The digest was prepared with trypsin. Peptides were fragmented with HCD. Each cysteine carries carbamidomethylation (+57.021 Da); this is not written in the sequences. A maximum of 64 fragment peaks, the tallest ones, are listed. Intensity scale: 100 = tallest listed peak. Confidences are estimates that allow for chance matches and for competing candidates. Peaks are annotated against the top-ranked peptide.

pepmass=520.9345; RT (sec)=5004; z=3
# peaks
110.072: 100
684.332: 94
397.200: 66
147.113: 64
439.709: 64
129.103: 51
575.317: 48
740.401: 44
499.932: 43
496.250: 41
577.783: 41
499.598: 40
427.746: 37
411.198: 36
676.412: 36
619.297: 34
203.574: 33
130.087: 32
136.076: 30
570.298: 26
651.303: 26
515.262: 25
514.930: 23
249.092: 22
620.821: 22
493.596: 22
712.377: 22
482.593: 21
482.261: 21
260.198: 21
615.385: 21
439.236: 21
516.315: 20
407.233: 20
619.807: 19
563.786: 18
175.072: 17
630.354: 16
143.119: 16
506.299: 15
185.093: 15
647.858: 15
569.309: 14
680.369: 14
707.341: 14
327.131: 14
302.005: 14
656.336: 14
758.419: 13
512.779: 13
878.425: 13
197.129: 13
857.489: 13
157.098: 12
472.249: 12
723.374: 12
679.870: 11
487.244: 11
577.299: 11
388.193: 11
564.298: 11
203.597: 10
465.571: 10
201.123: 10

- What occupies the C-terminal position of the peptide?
  Lysine, K.

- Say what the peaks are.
  110.072 = imm. H, 129.103 = y1-18, 130.087 = y1-17, 136.076 = imm. Y, 147.113 = y1, 175.072 = a2, 201.123 = int(SL), 260.198 = y2, 407.233 = y3, 411.198 = b7(2+), 439.236 = y7(2+), 439.709 = b8(2+), 472.249 = b4, 482.593 = y12(3+), 487.244 = b9-18(2+), 496.250 = b9(2+), 499.598 = p-64(3+), 499.932 = p-64(3+) iso1, 506.299 = y4-64, 514.930 = p-18(3+), 515.262 = p-17(3+), 569.309 = b5, 570.298 = y4, 577.783 = b10(2+), 651.303 = b11(2+), 656.336 = a6, 679.870 = y11(2+), 680.369 = y11(2+) iso1, 684.332 = b6, 723.374 = y12(2+), 740.401 = y6, 878.425 = b8

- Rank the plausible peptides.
  #1 DSLRPDHGLYM[+15.9949]IK	99%